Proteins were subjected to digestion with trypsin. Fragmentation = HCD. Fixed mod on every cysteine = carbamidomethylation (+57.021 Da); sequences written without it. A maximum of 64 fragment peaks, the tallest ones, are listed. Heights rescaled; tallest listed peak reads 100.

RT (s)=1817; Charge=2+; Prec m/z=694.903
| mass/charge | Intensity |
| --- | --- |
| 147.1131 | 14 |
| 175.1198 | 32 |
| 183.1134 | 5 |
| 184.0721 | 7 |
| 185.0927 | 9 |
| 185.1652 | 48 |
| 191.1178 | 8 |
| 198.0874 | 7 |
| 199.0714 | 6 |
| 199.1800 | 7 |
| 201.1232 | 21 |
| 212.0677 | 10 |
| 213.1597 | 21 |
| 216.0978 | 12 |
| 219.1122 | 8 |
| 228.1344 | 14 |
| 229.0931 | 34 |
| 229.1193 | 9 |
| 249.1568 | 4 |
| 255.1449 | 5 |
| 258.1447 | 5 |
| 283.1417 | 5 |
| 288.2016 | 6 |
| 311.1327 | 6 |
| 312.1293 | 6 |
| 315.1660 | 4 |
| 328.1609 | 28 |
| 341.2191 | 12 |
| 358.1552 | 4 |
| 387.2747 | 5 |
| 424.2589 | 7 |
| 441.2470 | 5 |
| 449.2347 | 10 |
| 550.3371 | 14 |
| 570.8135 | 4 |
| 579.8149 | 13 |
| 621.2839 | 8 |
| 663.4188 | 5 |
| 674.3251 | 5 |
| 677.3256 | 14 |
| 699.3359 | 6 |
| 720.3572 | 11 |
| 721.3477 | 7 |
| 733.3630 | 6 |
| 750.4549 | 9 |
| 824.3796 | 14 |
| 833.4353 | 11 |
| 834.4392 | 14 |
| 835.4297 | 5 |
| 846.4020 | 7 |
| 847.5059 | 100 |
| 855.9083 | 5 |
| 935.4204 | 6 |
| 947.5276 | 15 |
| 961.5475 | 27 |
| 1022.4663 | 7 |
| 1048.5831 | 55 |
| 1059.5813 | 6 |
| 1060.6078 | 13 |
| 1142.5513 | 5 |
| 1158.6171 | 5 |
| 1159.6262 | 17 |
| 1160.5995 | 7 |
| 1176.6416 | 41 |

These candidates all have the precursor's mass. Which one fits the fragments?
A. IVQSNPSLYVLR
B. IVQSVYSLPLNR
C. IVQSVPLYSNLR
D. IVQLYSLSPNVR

A, namely IVQSNPSLYVLR.

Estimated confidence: secure
Labelled peaks:
| m/z | ion |
|---|---|
| 175.1198 | y1+ |
| 183.1134 | internal-SL-H2O |
| 185.0927 | internal-PS |
| 185.1652 | a2+ |
| 198.0874 | internal-QS-H2O |
| 201.1232 | internal-SL |
| 213.1597 | b2+ |
| 216.0978 | internal-QS |
| 228.1344 | internal-VQ |
| 288.2016 | y2+ |
| 315.1660 | internal-VQS |
| 341.2191 | b3+ |
| 387.2747 | y3+ |
| 424.2589 | y7++ |
| 550.3371 | y4+ |
| 579.8149 | y10-H2O++ |
| 663.4188 | y5+ |
| 750.4549 | y6+ |
| 847.5059 | y7+ |
| 961.5475 | y8+ |
| 1048.5831 | y9+ |
| 1159.6262 | y10-NH3+ |
| 1176.6416 | y10+ |